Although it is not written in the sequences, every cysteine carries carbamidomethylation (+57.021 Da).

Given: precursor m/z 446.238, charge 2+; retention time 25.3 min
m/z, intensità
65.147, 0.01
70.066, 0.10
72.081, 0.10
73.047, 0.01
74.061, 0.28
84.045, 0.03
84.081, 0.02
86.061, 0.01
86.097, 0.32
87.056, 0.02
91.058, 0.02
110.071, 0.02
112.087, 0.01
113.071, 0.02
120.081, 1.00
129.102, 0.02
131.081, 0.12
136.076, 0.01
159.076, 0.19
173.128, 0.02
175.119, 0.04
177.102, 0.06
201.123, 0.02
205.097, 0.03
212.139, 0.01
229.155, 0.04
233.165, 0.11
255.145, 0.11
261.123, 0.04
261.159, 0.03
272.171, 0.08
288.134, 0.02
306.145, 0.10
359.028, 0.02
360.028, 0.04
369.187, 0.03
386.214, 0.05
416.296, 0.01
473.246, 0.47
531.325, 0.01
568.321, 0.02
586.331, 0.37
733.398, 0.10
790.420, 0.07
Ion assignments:
mz,ion
175.119,y1 +R
272.171,y2 +P
386.214,y3 +N
473.246,y4 +S
586.331,y5 +L
733.398,y6 +F
790.420,y7 +G
159.076,b2 +TG
306.145,b3 +F
255.145,y2-NH3
369.187,y3-NH3
568.321,y5-H2O
288.134,b3-H2O
74.061,a1
131.081,a2
173.128,internal LS-CO
177.102,internal GF-CO
201.123,internal LS
205.097,internal GF
233.165,internal FL-CO
261.159,internal FL
70.066,imm P
86.097,imm L/I
87.056,imm N
112.087,imm R-NH3
120.081,imm F
Top candidate: TGFLSNPR (0.99)
Mods: none
Calculated monoisotopic mass: 890.4610 Da
Matched intensity: 89%
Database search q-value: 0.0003
Protein match: Cartilage intermediate layer protein 1 (CILP, O75339)
Residues whose order the peaks leave open: none

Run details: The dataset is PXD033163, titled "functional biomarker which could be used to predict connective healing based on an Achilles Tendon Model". The specimen is from Homo sapiens. Recorded for this sample: material: Achilles tendon biopsy; clinical group: acute Achilles tendon rupture; method: C18 nanoLC, Q Exactive HF, data-dependent HCD. The proteins had been digested by trypsin. Fragmentation | HCD.